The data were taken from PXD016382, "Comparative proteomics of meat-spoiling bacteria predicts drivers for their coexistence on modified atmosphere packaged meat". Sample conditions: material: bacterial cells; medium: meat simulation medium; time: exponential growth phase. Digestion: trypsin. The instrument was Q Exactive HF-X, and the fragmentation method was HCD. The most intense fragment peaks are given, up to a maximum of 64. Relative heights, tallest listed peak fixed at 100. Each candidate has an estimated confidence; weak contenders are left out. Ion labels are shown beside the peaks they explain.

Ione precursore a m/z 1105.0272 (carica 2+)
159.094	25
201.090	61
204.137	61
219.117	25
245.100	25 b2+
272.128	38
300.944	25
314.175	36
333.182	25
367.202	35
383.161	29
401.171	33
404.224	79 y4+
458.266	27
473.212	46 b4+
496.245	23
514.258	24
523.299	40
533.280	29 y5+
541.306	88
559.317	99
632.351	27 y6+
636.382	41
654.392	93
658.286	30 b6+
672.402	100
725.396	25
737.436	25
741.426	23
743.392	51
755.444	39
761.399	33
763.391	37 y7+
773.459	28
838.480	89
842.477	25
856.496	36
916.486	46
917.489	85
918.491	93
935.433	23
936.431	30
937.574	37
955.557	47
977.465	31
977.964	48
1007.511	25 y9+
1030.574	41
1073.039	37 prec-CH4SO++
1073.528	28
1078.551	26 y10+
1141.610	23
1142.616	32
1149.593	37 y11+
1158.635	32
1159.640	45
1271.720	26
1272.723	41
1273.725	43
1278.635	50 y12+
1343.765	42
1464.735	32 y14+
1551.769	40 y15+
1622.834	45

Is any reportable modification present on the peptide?
Yes, report oxidation on M1.

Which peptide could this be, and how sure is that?
M[Oxidation]PDLNASSVEAAMLMVEGTAR
Reliability: fairly confident

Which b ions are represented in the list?
b2, b4 and b6.